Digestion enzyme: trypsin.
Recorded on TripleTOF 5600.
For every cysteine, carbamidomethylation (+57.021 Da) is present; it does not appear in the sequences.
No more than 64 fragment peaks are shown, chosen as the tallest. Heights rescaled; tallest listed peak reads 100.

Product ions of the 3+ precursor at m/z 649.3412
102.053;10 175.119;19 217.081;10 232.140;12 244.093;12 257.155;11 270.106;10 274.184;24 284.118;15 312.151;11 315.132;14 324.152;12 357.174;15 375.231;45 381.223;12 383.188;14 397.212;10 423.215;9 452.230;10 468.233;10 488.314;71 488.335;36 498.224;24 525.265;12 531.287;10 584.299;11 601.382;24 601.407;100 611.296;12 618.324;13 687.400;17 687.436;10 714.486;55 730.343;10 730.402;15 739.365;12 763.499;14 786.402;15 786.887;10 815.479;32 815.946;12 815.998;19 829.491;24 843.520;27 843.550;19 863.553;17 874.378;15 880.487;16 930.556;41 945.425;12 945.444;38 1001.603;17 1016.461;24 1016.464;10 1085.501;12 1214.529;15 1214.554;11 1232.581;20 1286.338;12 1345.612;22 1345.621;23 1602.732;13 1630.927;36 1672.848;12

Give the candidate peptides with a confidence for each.
GGELLM[+15.9949]DAAAASELLLTVR
Estimated probability: 90%

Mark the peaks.
y5 601.41, y4 488.31, y6 714.49, y3 375.23, y8 930.56, b10 945.44, y7 843.52, y2 274.18, b14 1345.62, b13 1232.58, y1 175.12, y9 1001.60, b4 357.17, y15-H2O²⁺ 786.40, b9 874.38, b13-H2O 1214.53, b8-CH4SO 739.37, b3 244.09, b12-H2O 1085.50, b17 1672.85, y2-NH3 257.16, imm(E) 102.05, int(SE) 217.08, b5-H2O 452.23, y15-NH3²⁺ 786.89, b11 1016.46

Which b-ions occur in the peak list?
b3, b4, b9, b10, b11, b13, b14 and b17.

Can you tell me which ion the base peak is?
The ion y5 accounts for m/z 601.407: the last 5 residues (LLTVR), charge 1+.